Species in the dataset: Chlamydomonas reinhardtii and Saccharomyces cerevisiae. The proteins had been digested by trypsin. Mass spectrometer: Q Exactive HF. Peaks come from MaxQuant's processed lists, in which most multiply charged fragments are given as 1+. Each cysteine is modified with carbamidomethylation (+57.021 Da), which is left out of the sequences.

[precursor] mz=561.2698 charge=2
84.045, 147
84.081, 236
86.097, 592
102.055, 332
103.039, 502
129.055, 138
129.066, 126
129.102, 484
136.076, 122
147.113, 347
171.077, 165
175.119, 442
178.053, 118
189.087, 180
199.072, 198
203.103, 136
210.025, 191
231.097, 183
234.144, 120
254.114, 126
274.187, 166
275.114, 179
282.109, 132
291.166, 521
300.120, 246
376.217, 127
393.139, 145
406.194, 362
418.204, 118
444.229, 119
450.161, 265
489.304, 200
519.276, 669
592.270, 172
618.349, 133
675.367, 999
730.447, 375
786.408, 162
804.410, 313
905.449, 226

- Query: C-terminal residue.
  Lysine, K.

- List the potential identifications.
  ESTEGVLDGSK, very strong, 99%

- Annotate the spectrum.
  {"imm(E-H2O)": 84.045, "imm(K-NH3)": 84.081, "imm(L/I)": 86.097, "a1": 102.055, "y1-H2O": 129.102, "y1": 147.113, "a2": 189.087, "b2-H2O": 199.072, "TE-CO internal": 203.103, "TE internal": 231.097, "y2": 234.144, "y3": 291.166, "b3-H2O": 300.120, "y4": 406.194, "y9-H2O++": 444.229, "y5": 519.276, "y6": 618.349, "y7": 675.367, "y8": 804.410, "y9": 905.449}